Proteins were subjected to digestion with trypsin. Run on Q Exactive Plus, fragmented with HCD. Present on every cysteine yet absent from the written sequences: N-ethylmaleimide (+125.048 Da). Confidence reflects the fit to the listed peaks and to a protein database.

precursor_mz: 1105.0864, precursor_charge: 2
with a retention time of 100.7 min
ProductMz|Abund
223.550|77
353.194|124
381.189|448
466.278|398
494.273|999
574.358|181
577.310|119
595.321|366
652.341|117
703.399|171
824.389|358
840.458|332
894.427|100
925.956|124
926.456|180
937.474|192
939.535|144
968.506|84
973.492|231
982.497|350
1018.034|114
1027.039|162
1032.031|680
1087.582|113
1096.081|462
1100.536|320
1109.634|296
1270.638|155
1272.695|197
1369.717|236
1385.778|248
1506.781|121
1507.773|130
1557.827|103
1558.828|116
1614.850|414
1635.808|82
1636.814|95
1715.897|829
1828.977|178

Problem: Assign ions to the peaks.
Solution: 574.358 -> y5 | 703.399 -> y6 +E | 840.458 -> y7 +H | 939.535 -> y8 +V | 1109.634 -> y10 +GL | 1272.695 -> y11 +Y | 1385.778 -> y12 +L | 1557.827 -> y14 +GD | 1614.850 -> y15 +G | 1715.897 -> y16 +T | 1828.977 -> y17 +I | 1027.039 -> y19(2+) +SH | 381.189 -> b4 | 494.273 -> b5 +I | 595.321 -> b6 +T | 652.341 -> b7 +G | 824.389 -> b9 +GD | 937.474 -> b10 +L | 1100.536 -> b11 +Y | 1270.638 -> b13 +GL | 1369.717 -> b14 +V | 1506.781 -> b15 +H | 1635.808 -> b16 +E | 925.956 -> b18(2+) +NT | 982.497 -> b19(2+) +L | 1032.031 -> b20(2+) +V | 1018.034 -> y19-H2O(2+) | 577.310 -> b6-H2O | 973.492 -> b19-H2O(2+) | 353.194 -> a4 | 466.278 -> a5 | 1096.081 -> precursor-H2O(2+) | 926.456 -> b18(2+) isotope | 1507.773 -> b15 isotope | 1558.828 -> y14 isotope | 1636.814 -> b16 isotope

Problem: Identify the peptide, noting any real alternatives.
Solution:
* VGSHITGGDLYGLVHENTLVK: 99%

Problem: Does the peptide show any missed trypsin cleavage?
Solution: Zero.